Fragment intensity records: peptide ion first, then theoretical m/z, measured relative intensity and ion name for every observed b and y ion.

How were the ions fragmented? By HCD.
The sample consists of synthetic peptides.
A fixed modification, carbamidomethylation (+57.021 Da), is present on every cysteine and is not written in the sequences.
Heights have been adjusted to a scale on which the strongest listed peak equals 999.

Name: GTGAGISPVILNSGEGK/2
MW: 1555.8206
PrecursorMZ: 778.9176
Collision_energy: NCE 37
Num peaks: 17
147.113 341 y1
159.076 289 b2
204.134 402 y2
216.098 287 b3
287.135 210 b4
333.177 125 y3
344.156 257 b5
390.198 302 y4
477.230 699 y5
507.285 95 y10^2
591.273 989 y6
704.357 988 y7
817.441 604 y8
916.510 218 y9
1013.563 999 y10
1100.595 818 y11
1270.700 130 y13

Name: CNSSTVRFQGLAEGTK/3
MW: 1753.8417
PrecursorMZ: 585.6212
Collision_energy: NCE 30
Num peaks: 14
147.113 269 y1
248.160 28 y2
275.081 207 b2
305.182 104 y3
362.113 32 b3
434.225 39 y4
505.262 146 y5
553.801 151 y10^2
603.336 182 y11^2
653.859 303 y12^2
675.367 108 y7
697.375 499 y13^2
740.891 999 y14^2
797.913 161 y15^2

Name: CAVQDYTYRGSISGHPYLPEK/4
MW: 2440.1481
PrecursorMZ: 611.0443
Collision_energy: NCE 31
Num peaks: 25
147.113 398 y1
187.108 29 y3^2
232.075 999 b2
276.155 88 y2
331.143 552 b3
373.208 779 y3
373.708 456 y6^2
442.237 100 y7^2
470.748 30 y8^2
486.292 153 y4
514.264 87 y9^2
568.962 42 y15^3
574.229 26 b5
623.316 235 y16^3
649.356 137 y5
661.658 322 y17^3
704.345 561 y18^3
737.367 609 y19^3
746.408 894 y6
761.046 112 y20^3
802.415 94 y14^2
852.939 70 y15^2
934.471 125 y16^2
991.984 408 y17^2
1056.013 122 y18^2

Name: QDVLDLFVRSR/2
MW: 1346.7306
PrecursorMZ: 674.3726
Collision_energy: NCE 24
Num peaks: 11
175.119 24 y1
244.093 27 b2
262.151 20 y2
343.161 59 b3
389.240 310 y6^2
552.830 999 y9^2
571.272 238 b5
610.343 21 y10^2
777.473 368 y6
892.500 25 y7
1173.626 20 b10

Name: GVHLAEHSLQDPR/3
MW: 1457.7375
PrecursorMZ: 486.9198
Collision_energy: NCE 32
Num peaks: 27
157.097 10 b2
175.119 96 y1
272.172 999 y2
294.156 135 b3
372.693 68 b7^2
387.199 11 y3
407.240 18 b4
416.209 86 b8^2
426.720 21 y7^2
472.751 8 b9^2
478.277 29 b5
515.257 55 y4
526.760 15 y9^2
536.780 17 b10^2
583.302 30 y10^2
594.294 43 b11^2
607.320 47 b6
628.341 57 y5
642.820 5 b12^2
651.831 20 y11^2
715.373 81 y6
744.379 15 b7
831.411 15 b8
852.432 14 y7
944.495 8 b9
981.475 4 y8
1052.512 17 y9

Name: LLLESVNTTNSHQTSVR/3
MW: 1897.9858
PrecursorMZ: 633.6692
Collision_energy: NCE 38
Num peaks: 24
175.119 263 y1
227.175 999 b2
274.187 67 y2
340.259 53 b3
361.219 196 y3
364.196 83 y6^2
407.712 55 y7^2
462.267 371 y4
464.733 63 y8^2
515.257 123 y9^2
565.781 161 y10^2
590.326 452 y5
622.803 220 y11^2
672.337 67 y12^2
715.853 124 y13^2
727.385 426 y6
780.374 45 y14^2
814.417 448 y7
928.460 516 y8
1029.507 566 y9
1130.555 321 y10
1244.598 456 y11
1343.666 25 y12
1430.698 57 y13